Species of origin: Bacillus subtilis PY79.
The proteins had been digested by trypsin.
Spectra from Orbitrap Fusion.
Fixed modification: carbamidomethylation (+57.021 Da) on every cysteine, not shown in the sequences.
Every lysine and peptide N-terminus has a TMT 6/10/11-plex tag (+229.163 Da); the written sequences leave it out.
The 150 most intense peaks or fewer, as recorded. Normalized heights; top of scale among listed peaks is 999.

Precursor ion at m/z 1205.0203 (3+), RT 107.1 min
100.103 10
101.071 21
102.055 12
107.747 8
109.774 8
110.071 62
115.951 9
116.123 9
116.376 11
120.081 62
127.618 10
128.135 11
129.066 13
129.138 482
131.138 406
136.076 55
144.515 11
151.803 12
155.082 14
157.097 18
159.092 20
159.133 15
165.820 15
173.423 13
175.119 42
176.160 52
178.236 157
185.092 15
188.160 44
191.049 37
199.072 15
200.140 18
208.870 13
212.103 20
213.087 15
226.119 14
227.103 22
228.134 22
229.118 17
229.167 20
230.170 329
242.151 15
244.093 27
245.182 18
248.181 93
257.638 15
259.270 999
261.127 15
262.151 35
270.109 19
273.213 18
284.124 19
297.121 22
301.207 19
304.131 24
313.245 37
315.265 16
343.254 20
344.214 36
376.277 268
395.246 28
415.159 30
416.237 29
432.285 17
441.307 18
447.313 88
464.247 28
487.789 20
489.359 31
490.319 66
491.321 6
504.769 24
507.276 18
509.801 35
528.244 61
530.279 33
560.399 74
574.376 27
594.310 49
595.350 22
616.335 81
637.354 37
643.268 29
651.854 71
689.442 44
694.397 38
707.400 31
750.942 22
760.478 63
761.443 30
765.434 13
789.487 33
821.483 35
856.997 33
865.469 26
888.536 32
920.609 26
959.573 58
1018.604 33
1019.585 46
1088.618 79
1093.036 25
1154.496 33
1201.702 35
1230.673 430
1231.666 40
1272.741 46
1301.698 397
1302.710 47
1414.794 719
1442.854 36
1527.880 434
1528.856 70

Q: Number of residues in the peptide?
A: Peptide length = 29 residues.

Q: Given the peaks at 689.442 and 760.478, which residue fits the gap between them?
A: The gap is 71.036, which matches alanine (A), residue mass 71.037.

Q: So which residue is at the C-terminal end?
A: It is lysine (K).

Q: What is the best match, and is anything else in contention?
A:
* SKNETPDALLIASGSEVGLAIEAQAELAK (99%)

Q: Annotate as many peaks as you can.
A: 376.277 y1 | 447.313 y2 | 560.399 y3 | 689.442 y4 | 760.478 y5 | 888.536 y6 | 959.573 y7 | 1088.618 y8 | 1201.702 y9 | 1272.741 y10 | 1442.854 y12 | 1018.604 b5 | 509.801 b5++ | 1230.673 b7 | 1414.794 b9 | 1527.880 b10 | 157.097 VG internal | 185.092 PD-CO internal | 213.087 PD internal | 229.118 EV internal | 242.151 GLA internal | 244.093 NE internal | 284.124 PDA internal | 101.071 imm Q | 102.055 imm E | 230.170 intact tag | 128.135 reporter | 129.138 reporter | 131.138 reporter | 1231.666 b7 isotope

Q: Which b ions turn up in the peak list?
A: b5, b7, b9 and b10.